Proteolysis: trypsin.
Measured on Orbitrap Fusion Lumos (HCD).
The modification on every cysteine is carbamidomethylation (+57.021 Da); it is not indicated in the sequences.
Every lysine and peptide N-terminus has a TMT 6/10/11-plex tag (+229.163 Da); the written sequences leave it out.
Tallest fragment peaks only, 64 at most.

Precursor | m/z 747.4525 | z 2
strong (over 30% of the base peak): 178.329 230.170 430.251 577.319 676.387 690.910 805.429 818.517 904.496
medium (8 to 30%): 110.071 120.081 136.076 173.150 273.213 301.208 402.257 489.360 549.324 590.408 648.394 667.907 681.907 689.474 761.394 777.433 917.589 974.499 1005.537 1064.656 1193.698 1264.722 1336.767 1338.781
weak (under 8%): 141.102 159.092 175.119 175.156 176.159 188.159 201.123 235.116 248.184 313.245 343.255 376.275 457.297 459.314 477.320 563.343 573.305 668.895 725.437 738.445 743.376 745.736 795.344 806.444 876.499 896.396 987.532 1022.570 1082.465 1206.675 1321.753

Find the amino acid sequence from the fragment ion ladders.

The 2+ precursor ion, m/z 747.4525, has neutral mass 1492.890 Da.

y ladder as read from the C-terminus, with water plus a proton (19.018) as the base:
y2 489.360: +470.342 = a mass that would fit K(+229.16) + L/I
y3 590.408: +101.048 = T
y4 689.474: +99.066 = V
y5 818.517: +129.043 = E
y6 917.589: +99.072 = V
y7 1064.656: +147.067 = F
y8 1193.698: +129.042 = E
Delta mass, final y ion to intact peptide (MH+): 300.20 = A with the terminal +229.16

b series read N-terminus first; origin at a proton (1.007):
b1 301.208: +300.201 = A with the terminal +229.16
b2 430.251: +129.043 = E
b3 577.319: +147.068 = F
b4 676.387: +99.068 = V
b5 805.429: +129.042 = E
b6 904.496: +99.067 = V
b7 1005.537: +101.041 = T
What is left from the last b ion to MH+ less water: 470.35 = a mass that would fit K(+229.16) + L/I

Result: AEFVEVT{470.342}, incomplete where a mass is shown.

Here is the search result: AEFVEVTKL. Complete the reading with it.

The gap of 470.342 is K(tmt)L, calculated 470.342.
The whole peptide comes to 1492.891 Da, against 1492.890 measured.

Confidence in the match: 0.99
Annotated peaks: 230.170 whole tag | 805.429 b(5) | 577.319 b(3) | 430.251 b(2) | 818.517 y(5) | 904.496 b(6) | 676.387 b(4) | 590.408 y(3) | 301.208 b(1) | 689.474 y(4) | 489.360 y(2) | 917.589 y(6) | 681.907 b(8)^2 | 1064.656 y(7) | 402.257 a(2) | 1193.698 y(8) | 273.213 a(1) | 549.324 a(3) | 1005.537 b(7) | 648.394 a(4) | 120.081 imm(F) | 777.433 a(5) | 987.532 b(7)-H2O | 738.445 parent-H2O^2 | 459.314 int. TK | 201.123 int. VT | 876.499 a(6)